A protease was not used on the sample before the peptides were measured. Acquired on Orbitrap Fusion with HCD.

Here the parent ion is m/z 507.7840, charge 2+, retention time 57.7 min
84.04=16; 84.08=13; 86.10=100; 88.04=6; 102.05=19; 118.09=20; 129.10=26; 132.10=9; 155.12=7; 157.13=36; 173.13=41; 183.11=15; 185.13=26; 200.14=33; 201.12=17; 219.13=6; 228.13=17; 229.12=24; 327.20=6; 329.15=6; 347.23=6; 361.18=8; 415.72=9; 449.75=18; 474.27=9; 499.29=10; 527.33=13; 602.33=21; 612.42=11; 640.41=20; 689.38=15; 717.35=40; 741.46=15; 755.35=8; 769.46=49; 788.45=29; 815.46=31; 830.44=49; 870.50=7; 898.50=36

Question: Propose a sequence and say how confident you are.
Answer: {"ALLDQIREG": "99%"}

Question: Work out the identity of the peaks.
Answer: 84.04 [immonium E-H2O] | 86.10 [immonium L/I] | 88.04 [immonium D] | 102.05 [immonium E] | 157.13 [a(2)] | 185.13 [b(2)] | 361.18 [y(3)] | 415.72 [y(7)^2] | 474.27 [y(4)] | 602.33 [y(5)] | 717.35 [y(6)] | 830.44 [y(7)]

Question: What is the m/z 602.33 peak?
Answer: Peak m/z 602.33 -> y(5): the last 5 residues (QIREG), charge 1+.

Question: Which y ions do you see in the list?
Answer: y3, y4, y5, y6 and y7.

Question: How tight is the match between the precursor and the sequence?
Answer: m/z calculated: 507.7826. Resulting error: +2.8 ppm.

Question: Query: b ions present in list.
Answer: b2.